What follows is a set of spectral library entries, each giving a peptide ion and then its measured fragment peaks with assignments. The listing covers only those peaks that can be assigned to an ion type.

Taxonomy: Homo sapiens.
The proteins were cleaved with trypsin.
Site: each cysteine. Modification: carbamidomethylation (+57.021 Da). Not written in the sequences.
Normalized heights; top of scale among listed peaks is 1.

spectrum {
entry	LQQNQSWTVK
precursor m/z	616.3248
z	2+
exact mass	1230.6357
330.1391	0.28 (NQS internal)
347.2251	0.32 (y3)
533.3054	0.54 (y4)
550.7764	0.46 (y9-H2O++)
607.8076	0.29 (p-NH3++)
620.3376	0.14 (y5)
748.3970	0.14 (y6)
862.4349	0.59 (y7)
973.4781	0.27 (y8-NH3)
990.5011	1.00 (y8)
1101.5248	0.32 (y9-NH3)
}
Certainty: 99%